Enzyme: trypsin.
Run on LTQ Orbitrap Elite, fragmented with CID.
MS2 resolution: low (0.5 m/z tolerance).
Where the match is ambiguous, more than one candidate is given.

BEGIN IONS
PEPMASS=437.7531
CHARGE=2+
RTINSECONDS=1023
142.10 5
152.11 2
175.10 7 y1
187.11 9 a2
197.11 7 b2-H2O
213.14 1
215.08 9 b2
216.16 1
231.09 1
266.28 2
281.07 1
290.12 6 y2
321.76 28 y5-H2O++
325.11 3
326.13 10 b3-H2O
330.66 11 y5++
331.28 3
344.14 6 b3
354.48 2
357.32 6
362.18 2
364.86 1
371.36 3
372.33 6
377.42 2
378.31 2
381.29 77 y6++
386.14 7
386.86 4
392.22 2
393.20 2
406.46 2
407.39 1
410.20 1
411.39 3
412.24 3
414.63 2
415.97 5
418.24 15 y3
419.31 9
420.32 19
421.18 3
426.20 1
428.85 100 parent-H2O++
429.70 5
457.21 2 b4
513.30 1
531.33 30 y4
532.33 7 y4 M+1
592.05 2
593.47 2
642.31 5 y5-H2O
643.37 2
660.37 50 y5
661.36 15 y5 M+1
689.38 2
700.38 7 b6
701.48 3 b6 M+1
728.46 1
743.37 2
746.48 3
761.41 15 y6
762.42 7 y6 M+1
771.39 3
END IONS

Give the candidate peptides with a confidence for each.
ITELKDR
Probability correct: 99%

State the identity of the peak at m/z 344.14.
At m/z 344.14: b3, corresponding to the first 3 residues (ITE), charge 1+.

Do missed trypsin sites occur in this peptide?
n = 1; after K5.

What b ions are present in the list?
b2, b3, b4 and b6.

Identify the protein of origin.
Calcium-binding adhesion protein (SAMEA1402399_00753, A0AB74Q8X4), residues 923 to 929 (not unique: other genes encoding it, 5).